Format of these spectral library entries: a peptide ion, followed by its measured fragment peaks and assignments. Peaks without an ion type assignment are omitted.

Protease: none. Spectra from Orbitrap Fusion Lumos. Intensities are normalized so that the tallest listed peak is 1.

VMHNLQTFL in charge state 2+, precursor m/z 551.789
{110.072, 0.06} <immonium H>
{120.081, 1.00} <immonium F>
{132.102, 0.18} <y1>
{203.120, 0.05} <a2>
{221.128, 0.24} <int TF-CO>
{249.123, 0.13} <int TF>
{252.108, 0.05} <int HN>
{279.169, 0.33} <y2>
{365.192, 0.04} <int HNL>
{368.173, 0.14} <b3>
{482.216, 0.21} <b4>
{493.250, 0.08} <y8-H2O++>
{496.232, 0.05} <int MHNL>
{567.305, 0.11} <a5>
{595.301, 0.39} <b5>
{695.363, 0.15} <a6>
{706.326, 0.07} <b6-NH3>
{723.359, 0.57} <b6>
{796.413, 0.08} <a7>
{806.395, 0.92} <b7-H2O>
{824.406, 0.72} <b7>
{953.461, 0.19} <b8-H2O>
{971.475, 0.12} <b8>
Confidence: confident, 99%